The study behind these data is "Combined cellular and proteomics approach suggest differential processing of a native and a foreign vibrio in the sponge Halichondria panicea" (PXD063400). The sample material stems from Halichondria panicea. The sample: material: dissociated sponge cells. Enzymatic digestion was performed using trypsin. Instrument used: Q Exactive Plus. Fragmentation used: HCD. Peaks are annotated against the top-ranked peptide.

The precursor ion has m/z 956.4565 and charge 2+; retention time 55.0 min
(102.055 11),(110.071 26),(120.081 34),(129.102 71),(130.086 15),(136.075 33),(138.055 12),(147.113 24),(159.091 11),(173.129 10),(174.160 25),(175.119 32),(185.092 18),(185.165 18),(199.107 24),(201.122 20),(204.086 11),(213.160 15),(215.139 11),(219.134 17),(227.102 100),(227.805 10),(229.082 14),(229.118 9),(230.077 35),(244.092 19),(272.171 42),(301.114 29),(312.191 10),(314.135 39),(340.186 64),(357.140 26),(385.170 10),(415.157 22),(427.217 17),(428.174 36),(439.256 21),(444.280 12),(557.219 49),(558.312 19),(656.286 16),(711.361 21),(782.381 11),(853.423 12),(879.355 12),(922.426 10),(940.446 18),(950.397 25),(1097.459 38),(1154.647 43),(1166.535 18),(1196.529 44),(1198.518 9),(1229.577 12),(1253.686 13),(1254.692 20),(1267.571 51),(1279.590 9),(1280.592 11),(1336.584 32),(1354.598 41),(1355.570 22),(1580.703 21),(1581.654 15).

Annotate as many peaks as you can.
  340.186 PEI internal
  1267.571 b12
  1196.529 b11
  1354.598 b13
  314.135 SPE internal
  1097.459 b10
  230.077 b2
  120.081 immonium F
  1336.584 b13-H2O
  301.114 b3
  110.071 immonium H
  950.397 b9
  415.157 b4
  439.256 PEIV internal
  1580.703 b15
  201.122 y2-H2O
  558.312 y5
  219.134 y2
  427.217 SPEI internal
  879.355 b8
  102.055 y1-H2O
  385.170 ASPE internal

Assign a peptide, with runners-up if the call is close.
NDANPETHAFVASPEIVT (near certain, 99%)

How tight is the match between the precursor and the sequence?
The m/z should be 956.4578 in theory, so the error is -1.3 ppm.

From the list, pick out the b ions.
b2, b3, b4, b8, b9, b10, b11, b12, b13 and b15.